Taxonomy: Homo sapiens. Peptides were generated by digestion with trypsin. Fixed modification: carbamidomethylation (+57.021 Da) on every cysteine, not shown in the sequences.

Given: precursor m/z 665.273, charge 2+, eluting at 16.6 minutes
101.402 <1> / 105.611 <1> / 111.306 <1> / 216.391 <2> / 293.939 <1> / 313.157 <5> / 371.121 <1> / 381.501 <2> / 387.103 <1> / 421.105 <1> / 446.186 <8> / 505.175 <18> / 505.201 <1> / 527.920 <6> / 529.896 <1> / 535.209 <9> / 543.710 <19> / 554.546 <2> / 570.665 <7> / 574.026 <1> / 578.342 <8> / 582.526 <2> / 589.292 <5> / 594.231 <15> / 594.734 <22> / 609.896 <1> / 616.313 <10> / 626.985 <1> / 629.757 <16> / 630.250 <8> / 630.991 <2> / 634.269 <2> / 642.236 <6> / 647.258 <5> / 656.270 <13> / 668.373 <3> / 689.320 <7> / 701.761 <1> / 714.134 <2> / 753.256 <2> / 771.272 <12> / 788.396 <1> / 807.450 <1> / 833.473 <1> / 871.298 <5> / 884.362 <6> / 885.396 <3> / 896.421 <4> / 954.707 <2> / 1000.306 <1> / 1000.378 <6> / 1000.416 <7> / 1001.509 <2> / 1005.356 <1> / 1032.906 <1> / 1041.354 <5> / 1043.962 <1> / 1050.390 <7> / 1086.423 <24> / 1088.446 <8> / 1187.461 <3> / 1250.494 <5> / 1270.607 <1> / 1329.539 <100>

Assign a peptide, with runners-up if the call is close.
* AATSDLEHY[Phospho]DK - confident, 99%

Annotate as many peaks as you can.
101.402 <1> [?] / 105.611 <1> [?] / 111.306 <1> [?] / 216.391 <2> [?] / 293.939 <1> [?] / 313.157 <5> [?] / 371.121 <1> [?] / 381.501 <2> [?] / 387.103 <1> [?] / 421.105 <1> [?] / 446.186 <8> [b5] / 505.175 <18> [y3] / 505.201 <1> [?] / 527.920 <6> [?] / 529.896 <1> [?] / 535.209 <9> [?] / 543.710 <19> [y8++] / 554.546 <2> [?] / 570.665 <7> [?] / 574.026 <1> [?] / 578.342 <8> [?] / 582.526 <2> [?] / 589.292 <5> [?] / 594.231 <15> [y9++] / 594.734 <22> [y9++ 13C] / 609.896 <1> [?] / 616.313 <10> [?] / 626.985 <1> [?] / 629.757 <16> [y10++] / 630.250 <8> [?] / 630.991 <2> [?] / 634.269 <2> [?] / 642.236 <6> [y4] / 647.258 <5> [?] / 656.270 <13> [p-H2O++] / 668.373 <3> [?] / 689.320 <7> [?] / 701.761 <1> [?] / 714.134 <2> [?] / 753.256 <2> [y5-H2O] / 771.272 <12> [y5] / 788.396 <1> [?] / 807.450 <1> [?] / 833.473 <1> [?] / 871.298 <5> [?] / 884.362 <6> [y6] / 885.396 <3> [?] / 896.421 <4> [?] / 954.707 <2> [?] / 1000.306 <1> [?] / 1000.378 <6> [?] / 1000.416 <7> [?] / 1001.509 <2> [?] / 1005.356 <1> [?] / 1032.906 <1> [?] / 1041.354 <5> [?] / 1043.962 <1> [?] / 1050.390 <7> [b9-H2O] / 1086.423 <24> [y8] / 1088.446 <8> [?] / 1187.461 <3> [y9] / 1250.494 <5> [?] / 1270.607 <1> [?] / 1329.539 <100> [p]

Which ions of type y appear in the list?
y3, y4, y5, y6, y8, y9 and y10.

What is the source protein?
Nucleobindin-2 (NUCB2, P80303), residues 161 to 171.